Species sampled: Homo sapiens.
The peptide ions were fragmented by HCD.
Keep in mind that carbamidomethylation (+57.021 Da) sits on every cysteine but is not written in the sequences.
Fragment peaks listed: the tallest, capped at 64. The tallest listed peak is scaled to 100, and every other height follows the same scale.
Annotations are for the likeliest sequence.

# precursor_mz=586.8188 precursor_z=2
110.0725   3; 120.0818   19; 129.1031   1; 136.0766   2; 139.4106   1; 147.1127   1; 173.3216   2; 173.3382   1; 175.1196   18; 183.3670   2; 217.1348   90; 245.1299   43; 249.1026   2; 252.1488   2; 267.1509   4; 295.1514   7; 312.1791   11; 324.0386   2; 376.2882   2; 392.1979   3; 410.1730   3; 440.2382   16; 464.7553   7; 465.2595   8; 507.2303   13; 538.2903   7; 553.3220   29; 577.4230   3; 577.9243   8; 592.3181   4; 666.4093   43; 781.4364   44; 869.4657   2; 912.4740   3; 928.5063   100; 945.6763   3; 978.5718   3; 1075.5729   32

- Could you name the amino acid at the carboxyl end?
  R, that is, arginine.

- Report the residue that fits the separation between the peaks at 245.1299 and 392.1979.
  A difference of 147.0680 is observed; it matches phenylalanine (F), residue mass 147.0684.

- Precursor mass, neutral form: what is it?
  First m/z − 1.00728, then × 2: 1171.623 Da.

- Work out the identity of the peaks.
  175.1196	y1 +R
312.1791	y2 +H
440.2382	y3 +Q
553.3220	y4 +L
666.4093	y5 +L
781.4364	y6 +D
928.5063	y7 +F
464.7553	y7 2+
1075.5729	y8 +F
538.2903	y8 2+
245.1299	b2 +PF
392.1979	b3 +F
507.2303	b4 +D
295.1514	y2-NH3
217.1348	a2
410.1730	int(FFD)
110.0725	immonium H
120.0818	immonium F

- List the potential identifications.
  PFFDLLQHR
Match confidence: very strong, 99%

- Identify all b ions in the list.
  b2, b3 and b4.

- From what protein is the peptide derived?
  Cilia- and flagella-associated protein 77 (CFAP77, Q6ZQR2), residues 215 to 223.

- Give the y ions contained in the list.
  y1, y2, y3, y4, y5, y6, y7 and y8.